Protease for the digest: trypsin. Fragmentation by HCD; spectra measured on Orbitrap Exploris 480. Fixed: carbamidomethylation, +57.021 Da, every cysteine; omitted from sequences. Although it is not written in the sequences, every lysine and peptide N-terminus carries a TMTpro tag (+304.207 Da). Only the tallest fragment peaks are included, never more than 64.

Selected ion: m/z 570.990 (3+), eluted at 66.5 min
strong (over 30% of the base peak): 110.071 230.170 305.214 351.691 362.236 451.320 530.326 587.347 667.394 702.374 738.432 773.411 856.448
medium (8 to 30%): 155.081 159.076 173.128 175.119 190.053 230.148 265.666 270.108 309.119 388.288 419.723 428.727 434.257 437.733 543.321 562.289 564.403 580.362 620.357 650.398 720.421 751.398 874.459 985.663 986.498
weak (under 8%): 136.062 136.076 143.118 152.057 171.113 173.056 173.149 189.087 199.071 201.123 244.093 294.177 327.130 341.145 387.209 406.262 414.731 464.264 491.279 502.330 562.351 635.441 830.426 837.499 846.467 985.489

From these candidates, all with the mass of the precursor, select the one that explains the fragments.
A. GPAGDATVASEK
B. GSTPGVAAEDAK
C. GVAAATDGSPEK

A, sequence GPAGDATVASEK. Matched b and y ions stand at 11 for A, 2 for B and 3 for C.

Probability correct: 99%
Ion assignments: 143.12 (internal-VA-CO), 159.08 (internal-AS), 171.11 (internal-VA), 173.06 (internal-GD), 173.13 (internal-TV-CO), 201.12 (internal-TV), 244.09 (internal-AGD), 305.21 (intact tag), 341.15 (internal-PAGD), 362.24 (b1+), 451.32 (y1+), 502.33 (a3+), 530.33 (b3+), 562.35 (y2-H2O+), 580.36 (y2+), 587.35 (b4+), 667.39 (y3+), 702.37 (b5+), 720.42 (y4-H2O+), 738.43 (y4+), 773.41 (b6+), 837.50 (y5+), 846.47 (a7+), 856.45 (b7-H2O+), 874.46 (b7+)